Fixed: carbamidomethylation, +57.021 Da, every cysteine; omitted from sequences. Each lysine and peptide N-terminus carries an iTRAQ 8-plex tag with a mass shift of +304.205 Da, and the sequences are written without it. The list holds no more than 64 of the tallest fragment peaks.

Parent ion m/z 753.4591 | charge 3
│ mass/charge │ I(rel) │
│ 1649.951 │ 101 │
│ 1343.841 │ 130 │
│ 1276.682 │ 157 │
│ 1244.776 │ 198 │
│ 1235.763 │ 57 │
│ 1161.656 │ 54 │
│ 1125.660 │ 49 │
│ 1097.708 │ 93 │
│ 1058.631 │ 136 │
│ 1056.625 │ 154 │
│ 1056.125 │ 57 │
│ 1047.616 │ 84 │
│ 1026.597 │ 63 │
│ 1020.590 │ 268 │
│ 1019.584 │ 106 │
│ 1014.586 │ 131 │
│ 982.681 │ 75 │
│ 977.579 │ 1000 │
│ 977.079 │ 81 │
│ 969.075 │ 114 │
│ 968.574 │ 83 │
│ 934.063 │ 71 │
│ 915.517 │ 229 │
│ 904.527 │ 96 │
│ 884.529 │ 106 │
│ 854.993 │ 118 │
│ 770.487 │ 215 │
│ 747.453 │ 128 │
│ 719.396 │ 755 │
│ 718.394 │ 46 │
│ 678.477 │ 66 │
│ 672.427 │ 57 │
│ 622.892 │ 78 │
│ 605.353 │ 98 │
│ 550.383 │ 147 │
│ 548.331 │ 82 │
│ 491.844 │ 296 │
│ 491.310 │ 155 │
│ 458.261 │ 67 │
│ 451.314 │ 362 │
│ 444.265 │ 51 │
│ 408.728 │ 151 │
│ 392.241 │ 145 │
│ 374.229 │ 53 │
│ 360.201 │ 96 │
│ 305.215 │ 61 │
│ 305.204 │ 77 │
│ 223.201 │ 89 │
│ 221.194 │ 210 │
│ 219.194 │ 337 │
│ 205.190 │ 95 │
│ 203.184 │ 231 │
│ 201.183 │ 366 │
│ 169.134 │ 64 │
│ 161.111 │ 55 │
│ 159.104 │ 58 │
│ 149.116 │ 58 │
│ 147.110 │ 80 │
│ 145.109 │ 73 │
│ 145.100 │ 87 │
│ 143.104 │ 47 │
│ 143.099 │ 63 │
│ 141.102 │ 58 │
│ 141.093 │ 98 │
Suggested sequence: SVGGNPVVFDKVK
Estimated confidence: confident
Observed mass: 2257.355 Da; Stretches of unproven order: P6-V7
Interpreted peaks: 305.22 intact tag; 392.24 b1; 451.31 y1; 491.31 b2; 491.84 y3^2+; 548.33 b3; 550.38 y2; 605.35 b4; 622.89 y5^2+; 672.43 y6^2+; 719.40 b5; 747.45 precursor-H2O^3+; 770.49 y8^2+; 854.99 b11^2+; 884.53 y11^2+; 904.53 b12^2+; 915.52 b7; 934.06 y12^2+; 982.68 y3; 1014.59 b8; 1097.71 y4; 1161.66 b9; 1244.78 y5; 1276.68 b10; 1343.84 y6

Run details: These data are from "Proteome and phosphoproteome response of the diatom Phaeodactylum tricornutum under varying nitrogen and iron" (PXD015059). Taxon: Phaeodactylum tricornutum. Conditions of this sample: material: cells; fraction: fraction 2. Mass spectrometer used: LTQ Orbitrap Velos.